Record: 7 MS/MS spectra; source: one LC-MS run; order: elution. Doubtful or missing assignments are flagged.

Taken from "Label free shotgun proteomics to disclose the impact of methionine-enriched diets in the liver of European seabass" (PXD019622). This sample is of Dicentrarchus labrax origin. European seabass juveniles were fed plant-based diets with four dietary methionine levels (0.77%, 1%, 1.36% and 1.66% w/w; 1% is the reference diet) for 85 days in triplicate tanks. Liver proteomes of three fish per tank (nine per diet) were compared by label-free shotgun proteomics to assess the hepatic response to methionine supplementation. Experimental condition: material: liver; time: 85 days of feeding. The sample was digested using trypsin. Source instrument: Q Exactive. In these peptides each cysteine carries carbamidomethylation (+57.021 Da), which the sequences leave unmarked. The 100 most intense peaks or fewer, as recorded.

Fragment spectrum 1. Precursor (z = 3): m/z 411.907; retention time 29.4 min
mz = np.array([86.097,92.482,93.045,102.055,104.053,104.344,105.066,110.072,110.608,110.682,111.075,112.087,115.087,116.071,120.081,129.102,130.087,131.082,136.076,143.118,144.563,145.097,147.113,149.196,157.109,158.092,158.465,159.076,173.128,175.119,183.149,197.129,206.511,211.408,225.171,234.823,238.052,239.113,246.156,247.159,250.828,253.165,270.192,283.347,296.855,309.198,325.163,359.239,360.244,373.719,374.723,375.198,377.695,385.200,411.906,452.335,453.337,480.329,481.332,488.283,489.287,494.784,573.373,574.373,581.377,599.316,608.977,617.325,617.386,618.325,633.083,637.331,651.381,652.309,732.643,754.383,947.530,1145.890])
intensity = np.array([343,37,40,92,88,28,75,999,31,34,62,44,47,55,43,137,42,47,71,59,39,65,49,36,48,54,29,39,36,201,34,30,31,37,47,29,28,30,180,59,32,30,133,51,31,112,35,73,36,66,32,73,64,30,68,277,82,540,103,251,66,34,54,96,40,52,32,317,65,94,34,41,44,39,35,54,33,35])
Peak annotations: 175.12 -> y1 +R | 246.16 -> y2 +A | 375.20 -> y3 +E | 488.28 -> y4 +L | 617.33 -> y5 +E | 754.38 -> y6 +H | 377.70 -> y6^2+ | 270.19 -> b2 +RI | 480.33 -> b4 +PL | 617.39 -> b5 +H | 309.20 -> b5^2+ | 373.72 -> b6^2+ +E | 494.78 -> b8^2+ +LE | 157.11 -> y1-H2O | 158.09 -> y1-NH3 | 599.32 -> y5-H2O | 253.17 -> b2-NH3 | 452.34 -> a4 | 411.91 -> precursor^3+ | 86.10 -> imm(L/I) | 102.06 -> imm(E) | 110.07 -> imm(H) | 112.09 -> imm(R-NH3) | 111.08 -> imm(H) isotope | 247.16 -> y2 isotope | 453.34 -> a4 isotope | 481.33 -> b4 isotope | 489.29 -> y4 isotope | 618.33 -> y5 isotope
Possible identities:
  RIPLHELEAR (firm, 99%)
Chemical formula: C54H92N18O15; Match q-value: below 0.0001

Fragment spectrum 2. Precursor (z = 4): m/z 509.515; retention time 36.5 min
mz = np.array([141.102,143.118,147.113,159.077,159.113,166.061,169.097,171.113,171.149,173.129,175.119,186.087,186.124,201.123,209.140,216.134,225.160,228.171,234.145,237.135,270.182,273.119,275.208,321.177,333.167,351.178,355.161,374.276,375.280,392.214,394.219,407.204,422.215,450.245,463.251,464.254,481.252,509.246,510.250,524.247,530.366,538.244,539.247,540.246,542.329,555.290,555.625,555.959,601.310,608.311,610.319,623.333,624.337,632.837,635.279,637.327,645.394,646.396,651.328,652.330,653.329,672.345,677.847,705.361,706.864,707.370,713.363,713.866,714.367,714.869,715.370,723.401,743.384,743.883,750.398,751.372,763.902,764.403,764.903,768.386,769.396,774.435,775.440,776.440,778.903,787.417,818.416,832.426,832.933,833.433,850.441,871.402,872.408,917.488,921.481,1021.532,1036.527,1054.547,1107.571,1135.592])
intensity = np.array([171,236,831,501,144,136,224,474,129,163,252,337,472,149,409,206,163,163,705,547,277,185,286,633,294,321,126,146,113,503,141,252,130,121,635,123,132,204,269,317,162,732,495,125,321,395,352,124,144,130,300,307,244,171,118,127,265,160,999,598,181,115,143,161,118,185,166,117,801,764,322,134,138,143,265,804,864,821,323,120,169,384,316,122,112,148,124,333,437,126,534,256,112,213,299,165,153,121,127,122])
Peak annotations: 147.11 -> y1 +K | 234.15 -> y2 +S | 321.18 -> y3 +S | 392.21 -> y4 +A | 463.25 -> y5 +A | 610.32 -> y6 +F | 768.39 -> y8 +SA | 1021.53 -> y11 +PGV | 632.84 -> y13^2+ +SR | 714.37 -> y14^2+ +Y | 763.90 -> y15^2+ +V | 832.43 -> y16^2+ +H | 555.29 -> y16^3+ | 159.08 -> b2 +SA | 273.12 -> b3 +N | 608.31 -> b6 +VHV | 677.85 -> b13^2+ | 713.36 -> b14^2+ +A | 601.31 -> b18^3+ | 216.13 -> y2-H2O | 705.36 -> y14-H2O^2+ | 355.16 -> b4-NH3 | 351.18 -> int NVH | 422.22 -> int ANVH | 450.25 -> int NVHV | 464.25 -> y5 isotope | 555.63 -> y16^3+ isotope | 555.96 -> y16^3+ 2nd isotope | 713.87 -> b14^2+ isotope | 714.87 -> y14^2+ isotope | 715.37 -> y14^2+ 2nd isotope | 764.40 -> y15^2+ isotope | 764.90 -> y15^2+ 2nd isotope | 832.93 -> y16^2+ isotope | 833.43 -> y16^2+ 2nd isotope
Possible identities:
  SANVHVYSRPGVSAFAASSK (firm, 99%)
Chemical formula: C89H139N27O28; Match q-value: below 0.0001
Probably co-isolated: RYSMLVEDGVVKK [z=3] - 275.21 -> y2 | 374.28 -> y3 | 407.20 -> b3 | 530.37 -> y5 | 538.24 -> b4 | 645.39 -> y6 | 651.33 -> b5 | 750.40 -> b6 | 774.44 -> y7

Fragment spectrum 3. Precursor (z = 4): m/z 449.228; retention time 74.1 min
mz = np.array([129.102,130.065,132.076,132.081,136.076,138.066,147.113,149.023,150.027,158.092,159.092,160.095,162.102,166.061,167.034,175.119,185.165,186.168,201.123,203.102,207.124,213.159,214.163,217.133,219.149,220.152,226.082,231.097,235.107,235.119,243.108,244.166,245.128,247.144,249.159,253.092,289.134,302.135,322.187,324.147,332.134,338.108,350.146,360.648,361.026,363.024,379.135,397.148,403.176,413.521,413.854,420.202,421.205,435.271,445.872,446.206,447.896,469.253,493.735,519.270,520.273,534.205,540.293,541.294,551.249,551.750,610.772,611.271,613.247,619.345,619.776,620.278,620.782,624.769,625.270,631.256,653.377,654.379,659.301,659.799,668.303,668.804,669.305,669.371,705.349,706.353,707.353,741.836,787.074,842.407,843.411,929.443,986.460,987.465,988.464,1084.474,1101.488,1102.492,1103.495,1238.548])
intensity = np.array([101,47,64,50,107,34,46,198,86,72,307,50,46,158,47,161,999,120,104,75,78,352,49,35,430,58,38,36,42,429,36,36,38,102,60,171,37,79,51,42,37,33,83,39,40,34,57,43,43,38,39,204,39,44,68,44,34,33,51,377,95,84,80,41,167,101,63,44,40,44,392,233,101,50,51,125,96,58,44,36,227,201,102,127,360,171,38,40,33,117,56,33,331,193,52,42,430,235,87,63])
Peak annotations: 175.12 -> y1 +R | 420.20 -> y3 +NM | 519.27 -> y4 +V | 705.35 -> y5 +W | 842.41 -> y6 +H | 929.44 -> y7 +S | 986.46 -> y8 +G | 493.74 -> y8^2+ | 1101.49 -> y9 +D | 551.25 -> y9^2+ | 1238.55 -> y10 +H | 619.78 -> y10^2+ | 413.52 -> y10^3+ | 668.30 -> y11^2+ +P | 445.87 -> y11^3+ | 741.84 -> y12^2+ +F | 213.16 -> b2 +VL | 158.09 -> y1-NH3 | 289.13 -> y2-NH3 | 403.18 -> y3-NH3 | 610.77 -> y10-H2O^2+ | 659.30 -> y11-H2O^2+ | 185.17 -> a2 | 207.12 -> int PH-CO | 217.13 -> int FP-CO | 219.15 -> int VF-CO | 235.12 -> int PH | 245.13 -> int FP | 247.14 -> int VF | 253.09 -> int HD | 324.15 -> int HW | 350.15 -> int PHD | 397.15 -> int HDGS | 631.26 -> int PHDGSH | 159.09 -> imm(W) | 160.10 -> imm(W) isotope | 186.17 -> a2 isotope | 214.16 -> b2 isotope | 220.15 -> int VF-CO isotope | 413.85 -> y10^3+ isotope | 421.21 -> y3 isotope | 446.21 -> y11^3+ isotope | 520.27 -> y4 isotope | 551.75 -> y9^2+ isotope | 611.27 -> y10-H2O^2+ isotope | 620.28 -> y10^2+ isotope | 620.78 -> y10^2+ 2nd isotope | 659.80 -> y11-H2O^2+ isotope | 668.80 -> y11^2+ isotope | 669.31 -> y11^2+ 2nd isotope | 706.35 -> y5 isotope | 707.35 -> y5 2nd isotope | 843.41 -> y6 isotope | 987.47 -> y8 isotope | 988.46 -> y8 2nd isotope | 1102.49 -> y9 isotope | 1103.50 -> y9 2nd isotope
Possible identities:
  VLVFPHDGSHWVNMR (firm, 99%)
Chemical formula: C82H120N24O20S; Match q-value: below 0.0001; Species: Dicentrarchus labrax

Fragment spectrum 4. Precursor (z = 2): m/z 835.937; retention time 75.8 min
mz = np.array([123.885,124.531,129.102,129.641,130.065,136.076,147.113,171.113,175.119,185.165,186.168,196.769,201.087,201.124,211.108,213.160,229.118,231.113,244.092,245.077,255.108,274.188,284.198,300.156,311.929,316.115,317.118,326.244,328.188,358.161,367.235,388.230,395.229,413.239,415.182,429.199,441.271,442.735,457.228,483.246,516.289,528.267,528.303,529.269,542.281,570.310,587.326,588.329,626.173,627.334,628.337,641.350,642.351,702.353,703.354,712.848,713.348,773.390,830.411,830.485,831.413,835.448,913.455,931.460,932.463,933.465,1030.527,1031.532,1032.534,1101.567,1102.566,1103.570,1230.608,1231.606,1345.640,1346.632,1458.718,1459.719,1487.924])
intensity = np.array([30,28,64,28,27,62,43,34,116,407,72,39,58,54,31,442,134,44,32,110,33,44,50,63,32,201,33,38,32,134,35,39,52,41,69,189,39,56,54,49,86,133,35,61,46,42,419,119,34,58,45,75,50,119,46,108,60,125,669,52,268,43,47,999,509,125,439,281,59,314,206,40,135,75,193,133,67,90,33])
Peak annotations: 175.12 -> y1 +R | 274.19 -> y2 +V | 388.23 -> y3 +N | 516.29 -> y4 +Q | 587.33 -> y5 +A | 702.35 -> y6 +D | 773.39 -> y7 +A | 830.41 -> y8 +G | 931.46 -> y9 +T | 1030.53 -> y10 +V | 1101.57 -> y11 +A | 1230.61 -> y12 +E | 1345.64 -> y13 +D | 1458.72 -> y14 +L | 213.16 -> b2 +LV | 326.24 -> b3 +L | 441.27 -> b4 +D | 570.31 -> b5 +E | 641.35 -> b6 +A | 913.46 -> y9-H2O | 457.23 -> y9-H2O^2+ | 542.28 -> y11-H2O^2+ | 185.17 -> a2 | 171.11 -> int AV | 201.09 -> int EA | 201.12 -> int VT | 229.12 -> int LD | 244.09 -> int GAD | 245.08 -> int DE | 300.16 -> int EAV | 316.12 -> int DEA | 328.19 -> int VLD | 358.16 -> int LDE | 415.18 -> int DEAV | 429.20 -> int LDEA | 186.17 -> a2 isotope | 317.12 -> int DEA isotope | 588.33 -> y5 isotope | 642.35 -> b6 isotope | 703.35 -> y6 isotope | 831.41 -> y8 isotope | 932.46 -> y9 isotope | 933.47 -> y9 2nd isotope | 1031.53 -> y10 isotope | 1032.53 -> y10 2nd isotope | 1102.57 -> y11 isotope | 1103.57 -> y11 2nd isotope | 1231.61 -> y12 isotope | 1346.63 -> y13 isotope | 1459.72 -> y14 isotope
Possible identities:
  LVLDEAVTGADAQNVR (firm, 99%)
Chemical formula: C70H119N21O26; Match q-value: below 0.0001; Species: Dicentrarchus labrax

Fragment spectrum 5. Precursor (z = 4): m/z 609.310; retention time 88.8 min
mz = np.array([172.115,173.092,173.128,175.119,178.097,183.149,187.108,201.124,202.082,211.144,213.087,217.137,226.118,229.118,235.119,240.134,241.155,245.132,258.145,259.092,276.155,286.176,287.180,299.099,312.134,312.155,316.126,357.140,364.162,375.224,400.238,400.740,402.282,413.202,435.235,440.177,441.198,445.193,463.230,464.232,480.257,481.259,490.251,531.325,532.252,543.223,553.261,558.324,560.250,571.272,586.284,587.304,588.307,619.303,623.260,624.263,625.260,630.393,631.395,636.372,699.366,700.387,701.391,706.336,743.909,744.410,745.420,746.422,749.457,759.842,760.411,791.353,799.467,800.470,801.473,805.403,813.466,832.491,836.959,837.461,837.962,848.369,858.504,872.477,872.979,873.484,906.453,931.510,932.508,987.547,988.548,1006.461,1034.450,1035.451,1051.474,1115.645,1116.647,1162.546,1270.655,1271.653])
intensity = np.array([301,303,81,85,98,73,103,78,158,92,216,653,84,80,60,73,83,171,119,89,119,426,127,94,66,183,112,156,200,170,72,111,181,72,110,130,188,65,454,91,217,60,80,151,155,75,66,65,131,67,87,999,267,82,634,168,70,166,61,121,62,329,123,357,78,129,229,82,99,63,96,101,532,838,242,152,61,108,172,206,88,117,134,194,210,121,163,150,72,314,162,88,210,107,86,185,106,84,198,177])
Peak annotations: 402.28 -> y3 +VRK | 531.33 -> y4 +E | 630.39 -> y5 +V | 745.42 -> y6 +D | 858.50 -> y7 +I | 987.55 -> y8 +E | 1115.65 -> y9 +K | 558.32 -> y9^2+ | 743.91 -> y12^2+ +EEL | 836.96 -> y14^2+ +SV | 872.48 -> y15^2+ +A | 245.13 -> b2 +ML | 560.25 -> b5 +SNN | 543.22 -> b5-NH3 | 217.14 -> a2 | 532.25 -> a5 | 240.13 -> int ASV-H2O | 258.15 -> int ASV | 316.13 -> int SNN | 445.19 -> int SVEE | 631.40 -> y5 isotope | 744.41 -> y12^2+ isotope | 746.42 -> y6 isotope | 837.46 -> y14^2+ isotope | 837.96 -> y14^2+ 2nd isotope | 872.98 -> y15^2+ isotope | 873.48 -> y15^2+ 2nd isotope | 988.55 -> y8 isotope | 1116.65 -> y9 isotope
Possible identities:
  MLSNNMASVEELKEIDVEVRK (good, 90%)
Chemical formula: C102H176N28O36S2; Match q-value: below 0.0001; Species: Dicentrarchus labrax

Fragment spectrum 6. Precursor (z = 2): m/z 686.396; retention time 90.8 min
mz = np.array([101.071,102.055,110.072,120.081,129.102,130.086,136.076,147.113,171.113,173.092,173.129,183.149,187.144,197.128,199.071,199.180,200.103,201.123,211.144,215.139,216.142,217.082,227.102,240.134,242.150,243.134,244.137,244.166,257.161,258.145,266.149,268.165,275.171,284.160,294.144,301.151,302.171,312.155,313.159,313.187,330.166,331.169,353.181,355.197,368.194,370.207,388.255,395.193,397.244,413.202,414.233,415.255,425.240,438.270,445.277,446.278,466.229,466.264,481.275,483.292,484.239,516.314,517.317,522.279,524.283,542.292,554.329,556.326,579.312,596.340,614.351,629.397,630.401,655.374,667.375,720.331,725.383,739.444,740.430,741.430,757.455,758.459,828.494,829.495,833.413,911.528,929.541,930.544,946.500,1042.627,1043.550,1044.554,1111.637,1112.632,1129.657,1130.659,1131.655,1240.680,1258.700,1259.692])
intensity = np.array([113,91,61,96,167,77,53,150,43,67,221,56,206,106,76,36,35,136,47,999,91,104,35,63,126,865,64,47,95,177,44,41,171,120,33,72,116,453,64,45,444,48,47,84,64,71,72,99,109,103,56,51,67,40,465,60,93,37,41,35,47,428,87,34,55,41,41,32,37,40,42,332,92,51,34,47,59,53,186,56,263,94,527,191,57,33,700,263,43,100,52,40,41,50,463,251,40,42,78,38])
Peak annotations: 147.11 -> y1 +K | 275.17 -> y2 +Q | 388.26 -> y3 +L | 445.28 -> y4 +G | 516.31 -> y5 +A | 629.40 -> y6 +L | 757.46 -> y7 +Q | 828.49 -> y8 +A | 929.54 -> y9 +T | 1042.63 -> y10 +L | 1129.66 -> y11 +S | 1258.70 -> y12 +E | 243.13 -> b2 +IE | 330.17 -> b3 +S | 129.10 -> y1-H2O | 130.09 -> y1-NH3 | 257.16 -> y2-H2O | 258.15 -> y2-NH3 | 740.43 -> y7-NH3 | 911.53 -> y9-H2O | 1111.64 -> y11-H2O | 1112.63 -> y11-NH3 | 556.33 -> y11-H2O^2+ | 1240.68 -> y12-H2O | 312.16 -> b3-H2O | 425.24 -> b4-H2O | 725.38 -> b7-H2O | 215.14 -> a2 | 302.17 -> a3 | 171.11 -> int GL | 173.09 -> int TA | 173.13 -> int SL-CO | 199.07 -> int ES-H2O | 200.10 -> int AQ | 201.12 -> int SL | 217.08 -> int ES | 242.15 -> int QL | 301.15 -> int TAQ | 313.19 -> int AQL | 370.21 -> int QLAG | 414.23 -> int LTAQ | 101.07 -> imm(Q) | 102.06 -> imm(E) | 216.14 -> a2 isotope | 244.14 -> b2 isotope | 313.16 -> b3-H2O isotope | 331.17 -> b3 isotope | 446.28 -> y4 isotope | 517.32 -> y5 isotope | 630.40 -> y6 isotope | 741.43 -> y7-NH3 isotope | 758.46 -> y7 isotope | 829.50 -> y8 isotope | 930.54 -> y9 isotope | 1130.66 -> y11 isotope | 1131.66 -> y11 2nd isotope | 1259.69 -> y12 isotope
Possible identities:
  IESLTAQLAGLQK (firm, 99%)
Chemical formula: C60H106N16O20; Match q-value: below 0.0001; Species: Dicentrarchus labrax

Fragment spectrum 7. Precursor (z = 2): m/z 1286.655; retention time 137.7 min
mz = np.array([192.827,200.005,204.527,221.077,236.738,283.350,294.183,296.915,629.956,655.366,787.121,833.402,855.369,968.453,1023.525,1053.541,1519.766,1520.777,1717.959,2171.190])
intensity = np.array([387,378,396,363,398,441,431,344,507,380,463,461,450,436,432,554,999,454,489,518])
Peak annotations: 294.18 -> y2 +FK | 855.37 -> y8 | 968.45 -> y9 +L | 1519.77 -> y14 | 1053.54 -> b9 | 1520.78 -> y14 isotope
Possible identities:
  STILSLDWHPNNILLAAGSCDFK (tentative, 60%)